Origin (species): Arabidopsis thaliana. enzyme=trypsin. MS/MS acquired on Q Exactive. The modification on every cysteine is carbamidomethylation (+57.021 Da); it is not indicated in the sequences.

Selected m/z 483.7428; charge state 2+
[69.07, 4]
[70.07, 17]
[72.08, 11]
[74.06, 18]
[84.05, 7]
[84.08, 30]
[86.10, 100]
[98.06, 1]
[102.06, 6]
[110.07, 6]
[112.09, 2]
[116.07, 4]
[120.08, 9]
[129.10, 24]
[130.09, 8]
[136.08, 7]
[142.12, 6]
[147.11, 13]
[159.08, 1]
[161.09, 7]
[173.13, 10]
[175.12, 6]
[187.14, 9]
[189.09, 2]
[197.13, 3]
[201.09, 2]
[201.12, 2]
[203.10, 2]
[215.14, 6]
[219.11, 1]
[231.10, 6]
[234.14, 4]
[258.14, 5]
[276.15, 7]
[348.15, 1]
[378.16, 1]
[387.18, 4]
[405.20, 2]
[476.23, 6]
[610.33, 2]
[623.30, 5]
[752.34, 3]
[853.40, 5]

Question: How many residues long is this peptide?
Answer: Number of residues: 8.

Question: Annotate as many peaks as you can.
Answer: {"y1 +K": 147.11, "y2 +E": 276.15, "y3 +E": 405.20, "y4 +A": 476.23, "y5 +F": 623.30, "y6 +E": 752.34, "y7 +T": 853.40, "b2 +IT": 215.14, "y1-H2O": 129.10, "y1-NH3": 130.09, "y2-H2O": 258.14, "y3-H2O": 387.18, "b2-H2O": 197.13, "a2": 187.14, "internal-AE": 201.09, "internal-TE-CO": 203.10, "internal-FA": 219.11, "internal-TE": 231.10, "internal-EFA": 348.15, "internal-TEF": 378.16, "imm(T)": 74.06, "imm(E-H2O)": 84.05, "imm(K-NH3)": 84.08, "imm(L/I)": 86.10, "imm(E)": 102.06, "imm(F)": 120.08}

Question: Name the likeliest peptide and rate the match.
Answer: ITEFAEEK
Confidence in the match: 99%
Also possible: none in contention

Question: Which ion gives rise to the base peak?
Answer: The peak at m/z 86.10 is assigned to imm(L/I), which represents the immonium ion of leucine or isoleucine.

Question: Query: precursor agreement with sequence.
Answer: Computed m/z 483.7426, giving +0.5 ppm error.

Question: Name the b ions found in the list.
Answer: b2.

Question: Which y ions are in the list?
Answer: y1, y2, y3, y4, y5, y6 and y7.